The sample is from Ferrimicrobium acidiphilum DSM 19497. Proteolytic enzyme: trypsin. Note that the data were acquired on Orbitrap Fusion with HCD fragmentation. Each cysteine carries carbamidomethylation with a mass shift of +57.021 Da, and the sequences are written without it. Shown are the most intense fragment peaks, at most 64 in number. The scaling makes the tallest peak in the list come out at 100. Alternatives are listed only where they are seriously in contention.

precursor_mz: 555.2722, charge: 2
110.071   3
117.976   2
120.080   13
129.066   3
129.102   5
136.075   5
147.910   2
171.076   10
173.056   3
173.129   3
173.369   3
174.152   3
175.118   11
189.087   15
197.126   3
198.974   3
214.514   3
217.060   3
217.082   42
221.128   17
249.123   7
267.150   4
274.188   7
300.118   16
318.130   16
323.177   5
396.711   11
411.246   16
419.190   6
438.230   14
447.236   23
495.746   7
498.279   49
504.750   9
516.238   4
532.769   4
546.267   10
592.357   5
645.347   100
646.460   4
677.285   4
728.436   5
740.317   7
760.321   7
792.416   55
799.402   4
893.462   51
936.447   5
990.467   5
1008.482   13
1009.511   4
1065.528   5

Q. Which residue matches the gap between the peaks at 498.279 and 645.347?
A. Difference 147.068, in line with phenylalanine (F) (residue mass 147.068).

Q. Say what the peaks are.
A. 110.071 imm. H | 120.080 imm. F | 175.118 y1 | 189.087 a2 | 217.082 b2 | 221.128 int. TF-CO | 249.123 int. TF | 274.188 y2 | 300.118 b3-H2O | 318.130 b3 | 323.177 y5++ | 396.711 y6++ | 411.246 y3 | 438.230 y7-H2O++ | 447.236 y7++ | 495.746 y8-H2O++ | 498.279 y4 | 504.750 y8++ | 546.267 parent-H2O++ | 645.347 y5 | 792.416 y6 | 893.462 y7 | 1008.482 y8

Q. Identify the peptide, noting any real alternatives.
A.
1) TDTFFSHVR - 0.99

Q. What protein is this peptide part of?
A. Acyl-CoA dehydrogenase (mmgC2, A0A0D8FX33), residues 2 to 10.

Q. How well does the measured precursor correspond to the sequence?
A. With a calculated m/z of 555.2724, the error comes to -0.3 ppm.